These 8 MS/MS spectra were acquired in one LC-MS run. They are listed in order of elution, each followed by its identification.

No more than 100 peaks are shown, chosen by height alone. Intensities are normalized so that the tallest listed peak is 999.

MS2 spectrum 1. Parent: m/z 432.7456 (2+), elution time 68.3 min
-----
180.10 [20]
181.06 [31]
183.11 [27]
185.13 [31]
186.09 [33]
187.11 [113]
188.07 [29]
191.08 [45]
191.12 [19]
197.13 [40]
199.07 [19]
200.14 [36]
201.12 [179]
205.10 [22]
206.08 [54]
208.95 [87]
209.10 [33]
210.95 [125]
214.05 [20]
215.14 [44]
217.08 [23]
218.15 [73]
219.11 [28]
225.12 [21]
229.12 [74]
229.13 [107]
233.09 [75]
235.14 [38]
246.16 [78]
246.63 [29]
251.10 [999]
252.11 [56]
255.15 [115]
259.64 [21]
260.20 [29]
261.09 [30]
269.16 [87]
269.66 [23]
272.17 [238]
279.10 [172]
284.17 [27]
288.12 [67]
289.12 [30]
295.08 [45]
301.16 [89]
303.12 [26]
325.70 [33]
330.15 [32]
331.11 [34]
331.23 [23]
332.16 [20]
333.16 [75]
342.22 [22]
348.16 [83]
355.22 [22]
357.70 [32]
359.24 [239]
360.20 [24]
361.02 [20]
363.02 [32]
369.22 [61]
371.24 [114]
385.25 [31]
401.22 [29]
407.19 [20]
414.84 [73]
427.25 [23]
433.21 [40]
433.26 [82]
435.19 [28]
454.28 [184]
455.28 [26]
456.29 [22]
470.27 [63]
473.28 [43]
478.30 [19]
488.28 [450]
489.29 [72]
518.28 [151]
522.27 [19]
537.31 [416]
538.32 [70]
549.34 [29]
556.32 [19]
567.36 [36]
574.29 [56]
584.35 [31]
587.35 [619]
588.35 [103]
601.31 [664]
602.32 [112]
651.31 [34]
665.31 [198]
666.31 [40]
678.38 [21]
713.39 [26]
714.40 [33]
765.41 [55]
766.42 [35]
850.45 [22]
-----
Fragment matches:
ion	m/z
y2	218.15
y3	331.23
y4	478.30
y5	549.34
y6	678.38
y7	765.41
b2	187.11
y2-H2O	200.14
y2-NH3	201.12
y7 13C	766.42
Peptide: VSEAFIAK (90%)
Elemental formula: C40H65N9O12
Looks chimeric with: SIM(ox)M(ox)VPR [z=2] - y2 272.17, b3 348.16, y3 371.24, y4 518.28, y5 665.31

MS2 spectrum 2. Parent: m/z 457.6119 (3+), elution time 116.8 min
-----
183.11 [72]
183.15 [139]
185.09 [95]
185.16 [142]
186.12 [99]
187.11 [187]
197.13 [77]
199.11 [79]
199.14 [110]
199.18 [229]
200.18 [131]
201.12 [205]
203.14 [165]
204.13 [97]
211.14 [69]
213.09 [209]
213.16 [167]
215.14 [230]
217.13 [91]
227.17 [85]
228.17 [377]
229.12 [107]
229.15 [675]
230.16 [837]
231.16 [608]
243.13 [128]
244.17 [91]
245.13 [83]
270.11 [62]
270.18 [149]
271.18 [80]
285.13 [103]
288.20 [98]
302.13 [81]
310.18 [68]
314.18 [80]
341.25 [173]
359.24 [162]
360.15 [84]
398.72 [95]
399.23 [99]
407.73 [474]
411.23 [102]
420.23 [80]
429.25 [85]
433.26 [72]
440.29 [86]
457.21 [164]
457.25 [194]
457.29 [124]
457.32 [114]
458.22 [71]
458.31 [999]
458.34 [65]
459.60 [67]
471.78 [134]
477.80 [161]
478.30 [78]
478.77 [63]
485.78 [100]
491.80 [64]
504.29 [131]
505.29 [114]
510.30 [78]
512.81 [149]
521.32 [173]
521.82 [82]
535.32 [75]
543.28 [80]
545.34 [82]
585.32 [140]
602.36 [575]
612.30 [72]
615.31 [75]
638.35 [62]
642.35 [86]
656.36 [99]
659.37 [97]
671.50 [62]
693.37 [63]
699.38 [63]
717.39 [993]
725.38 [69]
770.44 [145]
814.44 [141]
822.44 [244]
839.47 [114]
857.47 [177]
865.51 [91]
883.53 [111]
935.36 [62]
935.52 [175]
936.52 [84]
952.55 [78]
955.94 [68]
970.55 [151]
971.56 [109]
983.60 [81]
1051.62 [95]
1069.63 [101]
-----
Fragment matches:
ion	m/z
y2	203.14
b2	228.17
b3	341.25
b5	585.32
b6	642.35
b7	770.44
b8	883.53
b9^2	491.80
b2-NH3	211.14
b8-H2O	865.51
b8-H2O^2	433.26
Peptide: VKIEDGKIVVSIA (90%)
Elemental formula: C62H111N15O19

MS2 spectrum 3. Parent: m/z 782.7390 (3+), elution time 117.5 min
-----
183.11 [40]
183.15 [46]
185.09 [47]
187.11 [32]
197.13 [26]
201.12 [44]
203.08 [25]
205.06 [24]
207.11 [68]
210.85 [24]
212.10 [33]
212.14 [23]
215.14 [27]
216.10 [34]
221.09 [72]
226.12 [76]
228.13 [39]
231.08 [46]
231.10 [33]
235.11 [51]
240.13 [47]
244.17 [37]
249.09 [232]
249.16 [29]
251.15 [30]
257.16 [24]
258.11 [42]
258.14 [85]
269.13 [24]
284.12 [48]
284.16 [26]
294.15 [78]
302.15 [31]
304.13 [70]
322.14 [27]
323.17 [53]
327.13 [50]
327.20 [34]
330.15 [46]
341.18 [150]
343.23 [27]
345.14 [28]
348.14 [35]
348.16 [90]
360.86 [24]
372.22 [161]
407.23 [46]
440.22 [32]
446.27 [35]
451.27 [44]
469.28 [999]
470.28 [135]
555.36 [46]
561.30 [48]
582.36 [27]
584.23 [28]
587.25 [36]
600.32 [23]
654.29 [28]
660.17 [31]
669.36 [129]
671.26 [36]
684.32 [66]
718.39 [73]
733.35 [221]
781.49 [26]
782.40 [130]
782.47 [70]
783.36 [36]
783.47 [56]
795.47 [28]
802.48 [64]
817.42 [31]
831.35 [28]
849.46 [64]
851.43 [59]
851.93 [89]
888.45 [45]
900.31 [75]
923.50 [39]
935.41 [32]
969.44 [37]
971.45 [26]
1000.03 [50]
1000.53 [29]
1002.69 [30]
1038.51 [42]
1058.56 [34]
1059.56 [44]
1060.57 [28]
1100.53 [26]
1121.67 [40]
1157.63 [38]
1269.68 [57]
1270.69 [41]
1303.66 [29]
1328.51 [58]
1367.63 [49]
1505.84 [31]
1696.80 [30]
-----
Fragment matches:
ion	m/z
y3	372.22
y4	469.28
y5	582.36
y7	795.47
y11	1121.67
y16^2	849.46
y19^2	1000.03
b2	249.09
b3	348.16
y2-H2O	257.16
y2-NH3	258.14
y4-H2O	451.27
y8-NH3^2	446.27
b2-CH4SO	185.09
b2-H2O	231.08
b3-CH4SO	284.16
b3-H2O	330.15
a2	221.09
int(PPQ)	323.17
int(VIN)	327.20
y4 13C	470.28
y19^2 13C	1000.53
Peptide: M(ox)TVATEFGDEKGGVINVIPPQK (90%)
Elemental formula: C103H168N26O34S

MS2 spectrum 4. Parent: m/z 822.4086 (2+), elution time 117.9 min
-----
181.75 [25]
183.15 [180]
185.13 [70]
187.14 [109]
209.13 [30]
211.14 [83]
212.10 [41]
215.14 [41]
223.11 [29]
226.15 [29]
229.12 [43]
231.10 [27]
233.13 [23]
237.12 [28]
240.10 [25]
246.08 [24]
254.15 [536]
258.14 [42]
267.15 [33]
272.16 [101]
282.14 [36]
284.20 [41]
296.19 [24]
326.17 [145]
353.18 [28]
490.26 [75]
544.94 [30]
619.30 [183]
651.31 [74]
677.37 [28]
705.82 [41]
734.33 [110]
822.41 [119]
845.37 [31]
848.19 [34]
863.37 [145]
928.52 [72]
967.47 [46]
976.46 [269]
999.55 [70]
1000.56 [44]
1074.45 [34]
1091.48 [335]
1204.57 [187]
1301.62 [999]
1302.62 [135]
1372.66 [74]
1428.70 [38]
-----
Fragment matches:
ion	m/z
y4	490.26
y5	619.30
y6	734.33
y7	863.37
y8	976.46
y9	1091.48
y10	1204.57
y11	1301.62
y11^2	651.31
y12	1372.66
b3	272.16
y7-H2O	845.37
y9-NH3	1074.45
b3-H2O	254.15
p^2	822.41
int(PL-CO)	183.15
int(LA)	185.13
int(TL-CO)	187.14
int(PL)	211.14
int(TL)	215.14
int(LD)	229.12
int(PLD)	326.17
y11 13C	1302.62
Peptide: GTLAPLDLEDESVER (99%)
Elemental formula: C69H114N18O28

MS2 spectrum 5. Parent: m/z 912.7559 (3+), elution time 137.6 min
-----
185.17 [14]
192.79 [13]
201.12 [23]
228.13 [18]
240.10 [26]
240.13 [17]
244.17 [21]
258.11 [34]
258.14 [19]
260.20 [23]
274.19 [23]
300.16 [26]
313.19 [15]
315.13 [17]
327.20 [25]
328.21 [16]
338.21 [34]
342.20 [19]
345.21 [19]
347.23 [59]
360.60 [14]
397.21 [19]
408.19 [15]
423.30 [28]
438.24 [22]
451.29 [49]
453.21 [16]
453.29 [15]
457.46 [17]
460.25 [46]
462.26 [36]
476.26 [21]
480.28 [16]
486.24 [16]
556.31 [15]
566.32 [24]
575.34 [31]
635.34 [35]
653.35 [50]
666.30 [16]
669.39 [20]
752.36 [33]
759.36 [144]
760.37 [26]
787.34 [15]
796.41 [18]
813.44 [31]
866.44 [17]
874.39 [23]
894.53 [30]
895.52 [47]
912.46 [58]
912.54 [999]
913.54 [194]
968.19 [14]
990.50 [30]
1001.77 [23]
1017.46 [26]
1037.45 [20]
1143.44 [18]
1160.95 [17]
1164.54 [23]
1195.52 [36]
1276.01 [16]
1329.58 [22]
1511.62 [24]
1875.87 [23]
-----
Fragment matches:
ion	m/z
y2	274.19
y4	460.25
y7	759.36
y8	874.39
y9	1037.45
y11	1195.52
b3	300.16
b7	752.36
b12	1329.58
b10-H2O	1017.46
b11-H2O	1164.54
int(GLS-H2O)	240.13
int(GLS)	258.14
int(SEVH)	453.21
y7 13C	760.37
Peptide: EGLSEVHPADFM(ox)LVGTYDPSDGEVR (90%)
Elemental formula: C118H178N30O43S

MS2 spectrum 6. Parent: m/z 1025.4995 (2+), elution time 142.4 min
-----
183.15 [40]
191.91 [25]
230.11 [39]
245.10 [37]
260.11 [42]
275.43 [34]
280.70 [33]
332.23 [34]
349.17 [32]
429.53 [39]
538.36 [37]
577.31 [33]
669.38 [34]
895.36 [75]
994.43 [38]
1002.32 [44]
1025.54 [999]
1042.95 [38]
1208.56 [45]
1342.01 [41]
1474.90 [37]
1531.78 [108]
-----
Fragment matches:
ion	m/z
y3	349.17
y8	895.36
y9	994.43
y11	1208.56
y14	1531.78
int(PLITL)	538.36
Peptide: SAMQTPLITLVNDSTEKDS (90%)
Elemental formula: C85H144N22O34S

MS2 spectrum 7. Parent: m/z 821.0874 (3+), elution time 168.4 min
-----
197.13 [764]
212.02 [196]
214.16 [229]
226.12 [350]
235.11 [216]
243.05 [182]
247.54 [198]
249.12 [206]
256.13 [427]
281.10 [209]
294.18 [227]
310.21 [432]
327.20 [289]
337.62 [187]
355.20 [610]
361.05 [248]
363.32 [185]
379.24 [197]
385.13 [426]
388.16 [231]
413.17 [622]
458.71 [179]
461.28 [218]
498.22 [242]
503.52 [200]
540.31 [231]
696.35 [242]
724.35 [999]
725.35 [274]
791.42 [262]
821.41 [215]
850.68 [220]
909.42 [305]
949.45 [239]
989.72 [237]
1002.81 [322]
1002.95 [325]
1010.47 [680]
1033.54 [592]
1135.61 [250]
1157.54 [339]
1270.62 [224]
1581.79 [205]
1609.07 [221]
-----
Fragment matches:
ion	m/z
y2	294.18
y6	724.35
y8	909.42
y9	1010.47
y10	1157.54
y11	1270.62
y14	1581.79
y14^2	791.42
b3	256.13
b4	355.20
a4	327.20
int(PVI)	310.21
int(PAED)	413.17
y6 13C	725.35
Peptide: SAPVIPAEDPTLLFTNAGMNQFK (90%)
Elemental formula: C111H173N27O34S

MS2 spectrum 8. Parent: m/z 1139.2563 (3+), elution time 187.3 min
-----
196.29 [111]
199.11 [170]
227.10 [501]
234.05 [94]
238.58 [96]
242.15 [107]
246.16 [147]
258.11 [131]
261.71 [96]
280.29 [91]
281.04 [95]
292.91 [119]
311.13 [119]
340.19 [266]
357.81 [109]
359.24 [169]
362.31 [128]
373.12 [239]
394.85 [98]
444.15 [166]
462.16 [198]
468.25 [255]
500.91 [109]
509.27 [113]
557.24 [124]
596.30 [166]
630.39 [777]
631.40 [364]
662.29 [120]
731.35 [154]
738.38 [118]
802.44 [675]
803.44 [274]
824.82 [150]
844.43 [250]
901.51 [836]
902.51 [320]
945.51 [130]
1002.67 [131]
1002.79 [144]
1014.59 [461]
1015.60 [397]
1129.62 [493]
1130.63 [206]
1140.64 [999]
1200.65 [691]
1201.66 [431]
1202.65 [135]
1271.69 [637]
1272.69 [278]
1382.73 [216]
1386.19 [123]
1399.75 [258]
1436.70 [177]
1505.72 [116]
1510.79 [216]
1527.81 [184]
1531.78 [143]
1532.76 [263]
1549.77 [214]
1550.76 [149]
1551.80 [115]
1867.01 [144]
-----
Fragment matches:
ion	m/z
y2	246.16
y3	359.24
y6	630.39
y8	802.44
y9	901.51
y10	1014.59
y11	1129.62
y12	1200.65
y13	1271.69
y14	1399.75
y15	1527.81
b4	462.16
b13	1549.77
y14-NH3	1382.73
y15-NH3	1510.79
b3-H2O	373.12
b4-H2O	444.15
b5-H2O	557.24
b9-CH4SO	945.51
int(PE-CO)	199.11
int(PE)	227.10
int(IQ)	242.15
int(AAD)	258.11
int(LPE)	340.19
int(PEIQ)	468.25
int(PEIQQ)	596.30
y6 13C	631.40
y8 13C	803.44
y9 13C	902.51
y10 13C	1015.60
y11 13C	1130.63
y12 13C	1201.66
y13 13C	1272.69
Peptide: EM(ox)NAIILAHYYTLPEIQQAADIVGDSLALAR (90%)
Elemental formula: C152H243N39O48S

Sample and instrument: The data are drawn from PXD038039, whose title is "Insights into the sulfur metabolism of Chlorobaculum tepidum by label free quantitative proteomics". The sample was sourced from Chlorobaculum tepidum TLS. Sample details: material: whole cell lysate; time: 20 hours post incubation. Enzymatic digestion was performed using trypsin. Fragmentation used: HCD.